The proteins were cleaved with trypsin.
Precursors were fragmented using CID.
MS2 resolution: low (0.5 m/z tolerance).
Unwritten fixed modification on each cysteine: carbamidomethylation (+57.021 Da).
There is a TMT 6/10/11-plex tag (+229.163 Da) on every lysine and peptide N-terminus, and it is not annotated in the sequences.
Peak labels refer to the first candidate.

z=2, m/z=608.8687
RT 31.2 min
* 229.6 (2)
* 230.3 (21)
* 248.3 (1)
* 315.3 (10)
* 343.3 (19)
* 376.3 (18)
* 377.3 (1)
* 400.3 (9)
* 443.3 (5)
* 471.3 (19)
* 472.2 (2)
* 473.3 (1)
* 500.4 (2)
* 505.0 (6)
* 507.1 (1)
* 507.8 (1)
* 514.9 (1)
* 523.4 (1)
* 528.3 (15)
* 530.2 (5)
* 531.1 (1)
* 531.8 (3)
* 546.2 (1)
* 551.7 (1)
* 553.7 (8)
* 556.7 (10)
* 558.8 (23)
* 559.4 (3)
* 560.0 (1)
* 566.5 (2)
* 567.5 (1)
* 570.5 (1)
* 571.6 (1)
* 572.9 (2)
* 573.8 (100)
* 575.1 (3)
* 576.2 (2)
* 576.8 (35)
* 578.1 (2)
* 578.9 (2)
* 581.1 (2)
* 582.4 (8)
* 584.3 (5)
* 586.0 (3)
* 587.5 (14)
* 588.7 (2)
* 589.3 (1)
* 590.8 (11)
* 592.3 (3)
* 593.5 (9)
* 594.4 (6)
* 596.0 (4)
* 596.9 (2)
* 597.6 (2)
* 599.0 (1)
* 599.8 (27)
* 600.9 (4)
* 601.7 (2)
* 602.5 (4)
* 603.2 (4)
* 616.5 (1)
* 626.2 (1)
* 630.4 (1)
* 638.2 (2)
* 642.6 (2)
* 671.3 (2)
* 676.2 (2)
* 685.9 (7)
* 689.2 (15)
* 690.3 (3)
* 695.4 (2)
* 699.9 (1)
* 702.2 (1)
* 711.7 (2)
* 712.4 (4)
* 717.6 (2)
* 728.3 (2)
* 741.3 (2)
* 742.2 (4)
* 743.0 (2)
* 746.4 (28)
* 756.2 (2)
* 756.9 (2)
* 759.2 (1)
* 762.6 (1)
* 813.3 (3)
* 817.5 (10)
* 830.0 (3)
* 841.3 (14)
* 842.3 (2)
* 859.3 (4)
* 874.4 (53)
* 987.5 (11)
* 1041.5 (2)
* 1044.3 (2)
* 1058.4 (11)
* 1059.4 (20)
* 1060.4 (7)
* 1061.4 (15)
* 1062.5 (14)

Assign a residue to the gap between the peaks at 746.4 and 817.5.
The observed gap, 71.1, agrees with the residue mass of alanine (A), 71.0.

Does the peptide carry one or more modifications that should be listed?
No, nothing to report.

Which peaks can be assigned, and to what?
ion	m/z
y1 +K	376.3
y3 +SE	592.3
y4 +P	689.2
y5 +G	746.4
y6 +A	817.5
y7 +G	874.4
b1 +I	343.3
b2 +G	400.3
b3 +A	471.3
b4 +G	528.3
b6 +PS	712.4
b7 +E	841.3
a1	315.3
a3	443.3
prec-H2O(2+)	599.8
y1 isotope	377.3
b3 isotope	472.2
y4 isotope	690.3
b7 isotope	842.3

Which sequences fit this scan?
IGAGPSEK
Confidence in the match: 0.95

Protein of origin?
Proline-rich transmembrane protein 4 (Prrt4, B2RU40), residues 772 to 779.

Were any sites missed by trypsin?
It has none.